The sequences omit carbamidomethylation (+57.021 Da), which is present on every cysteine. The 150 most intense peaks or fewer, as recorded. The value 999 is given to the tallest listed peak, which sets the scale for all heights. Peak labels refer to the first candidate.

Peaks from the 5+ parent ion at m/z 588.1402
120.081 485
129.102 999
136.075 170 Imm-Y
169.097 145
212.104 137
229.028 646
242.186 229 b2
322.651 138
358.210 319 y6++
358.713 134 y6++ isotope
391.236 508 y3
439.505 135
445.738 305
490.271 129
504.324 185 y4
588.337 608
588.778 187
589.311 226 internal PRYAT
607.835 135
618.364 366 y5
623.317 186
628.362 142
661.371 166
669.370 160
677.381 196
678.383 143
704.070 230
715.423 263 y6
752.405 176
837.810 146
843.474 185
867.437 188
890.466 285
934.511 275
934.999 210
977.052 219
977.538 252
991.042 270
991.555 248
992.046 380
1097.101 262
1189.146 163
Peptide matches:
  KLPAVVTADLRLNEPRYATLPNIMK[Trimethyl]A - 0.40
  something unlisted - 0.60
Observed mass: 2935.665 Da

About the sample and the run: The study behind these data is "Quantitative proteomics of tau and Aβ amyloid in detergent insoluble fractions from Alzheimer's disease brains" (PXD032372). The sample was prepared from Homo sapiens. Experimental condition: material: frontal cortex; clinical group: Alzheimer's disease. Cleavage enzyme: Lys-N. Acquired on Orbitrap Eclipse with HCD.